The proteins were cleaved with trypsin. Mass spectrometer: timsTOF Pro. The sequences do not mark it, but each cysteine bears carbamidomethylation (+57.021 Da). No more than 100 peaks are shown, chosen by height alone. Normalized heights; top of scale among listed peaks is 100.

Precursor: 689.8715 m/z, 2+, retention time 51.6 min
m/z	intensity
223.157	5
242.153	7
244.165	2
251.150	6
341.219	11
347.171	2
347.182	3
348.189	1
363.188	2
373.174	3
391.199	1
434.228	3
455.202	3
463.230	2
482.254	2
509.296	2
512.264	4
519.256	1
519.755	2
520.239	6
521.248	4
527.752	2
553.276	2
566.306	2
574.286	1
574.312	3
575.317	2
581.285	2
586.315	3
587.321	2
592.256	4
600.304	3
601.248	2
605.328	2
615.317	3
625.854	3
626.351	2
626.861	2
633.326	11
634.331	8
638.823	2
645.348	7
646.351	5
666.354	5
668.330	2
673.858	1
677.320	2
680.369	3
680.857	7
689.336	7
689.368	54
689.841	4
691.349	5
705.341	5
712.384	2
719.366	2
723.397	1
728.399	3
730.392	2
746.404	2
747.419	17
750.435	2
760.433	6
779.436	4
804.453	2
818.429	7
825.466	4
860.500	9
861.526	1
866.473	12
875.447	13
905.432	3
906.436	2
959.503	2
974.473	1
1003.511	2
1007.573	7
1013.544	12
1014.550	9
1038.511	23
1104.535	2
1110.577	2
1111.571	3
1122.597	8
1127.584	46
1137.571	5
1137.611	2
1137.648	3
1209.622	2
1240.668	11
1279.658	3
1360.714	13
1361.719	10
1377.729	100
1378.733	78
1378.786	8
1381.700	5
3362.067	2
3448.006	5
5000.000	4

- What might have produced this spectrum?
  VAAVYGLLNDSEK
Match confidence: highly likely

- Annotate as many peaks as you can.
  242.153 = b3 | 341.219 = b4 | 363.188 = y3 | 519.755 = y9++ | 592.256 = y5 | 680.857 = precursor-H2O++ | 705.341 = y6 | 818.429 = y7 | 875.447 = y8 | 1038.511 = y9 | 1137.571 = y10 | 1279.658 = y12

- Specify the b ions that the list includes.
  b3 and b4.